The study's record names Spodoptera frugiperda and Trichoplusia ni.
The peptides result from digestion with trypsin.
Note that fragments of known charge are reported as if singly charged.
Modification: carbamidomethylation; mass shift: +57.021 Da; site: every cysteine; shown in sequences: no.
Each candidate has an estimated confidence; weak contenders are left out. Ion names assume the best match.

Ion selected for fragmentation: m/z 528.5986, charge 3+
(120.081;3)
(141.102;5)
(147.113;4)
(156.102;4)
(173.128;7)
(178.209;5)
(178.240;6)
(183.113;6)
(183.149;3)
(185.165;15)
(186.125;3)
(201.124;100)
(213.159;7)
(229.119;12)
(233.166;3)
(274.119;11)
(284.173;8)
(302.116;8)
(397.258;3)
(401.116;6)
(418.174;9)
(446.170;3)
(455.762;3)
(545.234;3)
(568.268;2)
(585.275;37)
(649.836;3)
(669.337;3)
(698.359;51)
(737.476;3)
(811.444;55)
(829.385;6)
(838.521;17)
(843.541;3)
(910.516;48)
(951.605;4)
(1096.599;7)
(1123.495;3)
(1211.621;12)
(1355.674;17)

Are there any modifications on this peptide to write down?
Yes, report deamidation on N5.

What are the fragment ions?
585.275 y_5 | 698.359 y_6 +L | 811.444 y_7 +I | 910.516 y_8 +V | 455.762 y_8²⁺ | 1096.599 y_9 +W | 1211.621 y_10 +N[+0.9840] | 649.836 y_11²⁺ +S | 1355.674 y_12 +G | 229.119 b_2 +DI | 669.337 y_12-H2O²⁺ | 201.124 a_2 | 185.165 internal-VI-CO | 213.159 internal-VI | 274.119 internal-N[+0.9840]W-CO | 302.116 internal-N[+0.9840]W | 446.170 internal-GSN[+0.9840]W

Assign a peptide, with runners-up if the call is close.
DIGSN[+0.9840]WVILGHSER
Reliability: 98%
Also possible: none

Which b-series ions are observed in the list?
b2.